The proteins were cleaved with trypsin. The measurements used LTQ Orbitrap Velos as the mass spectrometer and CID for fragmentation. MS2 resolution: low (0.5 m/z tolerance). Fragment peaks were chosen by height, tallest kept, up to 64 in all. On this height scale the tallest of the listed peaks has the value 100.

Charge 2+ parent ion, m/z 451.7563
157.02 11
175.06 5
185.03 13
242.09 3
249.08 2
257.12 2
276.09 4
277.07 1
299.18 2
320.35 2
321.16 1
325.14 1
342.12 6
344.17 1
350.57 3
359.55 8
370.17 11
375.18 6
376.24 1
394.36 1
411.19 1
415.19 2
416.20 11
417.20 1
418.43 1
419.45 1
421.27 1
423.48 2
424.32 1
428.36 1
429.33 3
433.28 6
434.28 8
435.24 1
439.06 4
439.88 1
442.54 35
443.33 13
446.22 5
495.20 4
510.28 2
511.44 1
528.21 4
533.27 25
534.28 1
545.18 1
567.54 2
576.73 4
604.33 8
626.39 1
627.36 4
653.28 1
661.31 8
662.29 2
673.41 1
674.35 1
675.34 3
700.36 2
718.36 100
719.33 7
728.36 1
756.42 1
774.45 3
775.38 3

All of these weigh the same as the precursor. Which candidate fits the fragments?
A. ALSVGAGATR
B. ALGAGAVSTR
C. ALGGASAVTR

C fits best.

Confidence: confident, 99%
Marked peaks: 157.02 -> y1-H2O+ or a2+; 175.06 -> y1+; 185.03 -> b2+; 242.09 -> b3+; 276.09 -> y2+; 299.18 -> b4+; 342.12 -> a5+; 370.17 -> b5+; 375.18 -> y3+; 376.24 -> y3+ 13C; 416.20 -> y9++; 442.54 -> p-H2O++; 446.22 -> y4+; 510.28 -> b7-H2O+; 528.21 -> b7+; 533.27 -> y5+; 534.28 -> y5+ 13C; 604.33 -> y6+; 627.36 -> b8+; 661.31 -> y7+; 662.29 -> y7+ 13C; 718.36 -> y8+; 719.33 -> y8+ 13C